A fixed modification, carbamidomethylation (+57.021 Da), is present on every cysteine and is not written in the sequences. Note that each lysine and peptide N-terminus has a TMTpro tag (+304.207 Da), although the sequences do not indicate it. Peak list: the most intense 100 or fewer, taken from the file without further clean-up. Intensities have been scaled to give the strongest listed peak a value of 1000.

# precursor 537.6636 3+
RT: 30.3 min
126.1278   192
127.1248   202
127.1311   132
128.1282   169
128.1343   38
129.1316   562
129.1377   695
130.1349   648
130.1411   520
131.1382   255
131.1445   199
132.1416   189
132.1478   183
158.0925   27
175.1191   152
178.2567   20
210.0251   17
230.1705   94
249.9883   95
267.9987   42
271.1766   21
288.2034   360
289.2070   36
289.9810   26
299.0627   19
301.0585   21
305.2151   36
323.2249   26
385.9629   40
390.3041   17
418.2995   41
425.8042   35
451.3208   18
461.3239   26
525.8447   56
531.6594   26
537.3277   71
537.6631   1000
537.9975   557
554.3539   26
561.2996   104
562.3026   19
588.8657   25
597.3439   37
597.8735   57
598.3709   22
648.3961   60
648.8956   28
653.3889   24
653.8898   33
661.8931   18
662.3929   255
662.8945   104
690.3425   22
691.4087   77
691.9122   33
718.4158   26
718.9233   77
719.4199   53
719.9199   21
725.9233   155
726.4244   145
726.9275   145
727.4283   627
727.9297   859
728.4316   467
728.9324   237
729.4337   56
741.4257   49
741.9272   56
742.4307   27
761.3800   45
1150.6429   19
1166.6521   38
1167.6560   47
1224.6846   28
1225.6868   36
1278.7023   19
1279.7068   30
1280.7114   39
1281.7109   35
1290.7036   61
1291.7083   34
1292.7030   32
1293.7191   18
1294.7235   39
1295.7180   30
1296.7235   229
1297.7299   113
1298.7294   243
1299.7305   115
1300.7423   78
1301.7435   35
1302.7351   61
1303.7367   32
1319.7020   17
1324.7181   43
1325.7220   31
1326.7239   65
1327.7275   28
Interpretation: LKAEGSEIR
P(correct): 0.99
Other possibilities: nothing close
Mods: only the fixed ones
Chemical formula: C58[13C]14H125N15[15N]4O21
Mass error: +2.6 ppm
Intensity explained: 57%
Order not shown by the fragments: none
Peak identities:
ion	m/z
prec^3	537.6631
reporter	129.1377
reporter	130.1349
reporter	129.1316
prec^3+i	537.9975
reporter	130.1411
y2	288.2034
b7^2	662.3929
reporter	131.1382
reporter	127.1248
reporter	131.1445
reporter	126.1278
reporter	132.1416
reporter	132.1478
reporter	128.1282
y1	175.1191
reporter	127.1311
y5	561.2996
b7^2+i	662.8945
b6^2	597.8735
b4^2	525.8447
y7	761.3800
b1	418.2995
reporter	128.1343
y8^2	597.3439
y2+i	289.2070
intact tag	305.2151
b2^2	425.8042
b7-18^2+i	653.8898
y1-17	158.0925
prec-18^3	531.6594
b5^2	554.3539
b3^2	461.3239
b6-18^2	588.8657
b7-18^2	653.3889
b6^2+i	598.3709
y6	690.3425
y2-17	271.1766
y5+i	562.3026
a1	390.3041

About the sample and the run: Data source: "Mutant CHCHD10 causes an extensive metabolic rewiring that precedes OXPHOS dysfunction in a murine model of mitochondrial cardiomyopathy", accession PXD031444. The sample analysed here came from Mus musculus. Experimental condition: material: heart. Cleavage enzyme: trypsin. Setup: Orbitrap Fusion Lumos, HCD.